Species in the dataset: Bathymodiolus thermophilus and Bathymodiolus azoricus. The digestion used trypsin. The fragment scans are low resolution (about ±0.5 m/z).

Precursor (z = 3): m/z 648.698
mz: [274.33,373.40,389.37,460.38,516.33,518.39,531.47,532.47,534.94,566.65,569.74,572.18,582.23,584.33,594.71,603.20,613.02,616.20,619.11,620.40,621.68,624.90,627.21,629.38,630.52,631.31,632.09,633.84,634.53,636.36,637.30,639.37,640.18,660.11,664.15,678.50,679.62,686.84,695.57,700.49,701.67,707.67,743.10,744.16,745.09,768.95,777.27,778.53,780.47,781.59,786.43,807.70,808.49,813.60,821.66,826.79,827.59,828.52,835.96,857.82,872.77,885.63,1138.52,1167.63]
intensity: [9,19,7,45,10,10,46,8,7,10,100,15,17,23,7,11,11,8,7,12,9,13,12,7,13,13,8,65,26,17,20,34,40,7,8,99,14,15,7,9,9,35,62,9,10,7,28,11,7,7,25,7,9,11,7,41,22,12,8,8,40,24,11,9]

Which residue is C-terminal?
Arginine (R).

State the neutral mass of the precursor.
By the relation M = (m/z − 1.00728) × 3, M is 1943.072 Da.

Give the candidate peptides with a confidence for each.
SIEEIKLPEGAVFASVVR - 99%

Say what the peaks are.
- 274.33: y2
- 373.40: y3
- 460.38: y4
- 531.47: y5
- 678.50: y6
- 389.37: y7++
- 566.65: y11++
- 686.84: y13++
- 872.77: y16++
- 582.23: y16+++
- 572.18: b5
- 700.49: b6
- 813.60: b7
- 1167.63: b11
- 584.33: b11++
- 633.84: b12++
- 707.67: b13++
- 743.10: b14++
- 786.43: b15++
- 835.96: b16++
- 885.63: b17++
- 624.90: b12-H2O++
- 532.47: y5 iso1
- 679.62: y6 iso1

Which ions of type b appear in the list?
b5, b6, b7, b11, b12, b13, b14, b15, b16 and b17.

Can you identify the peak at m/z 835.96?
At m/z 835.96 the ion is b16++, which denotes the first 16 residues (SIEEIKLPEGAVFASV), charge 2+.

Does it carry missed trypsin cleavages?
1 left uncut: after K6.

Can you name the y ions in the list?
y2, y3, y4, y5, y6, y7, y11, y13 and y16.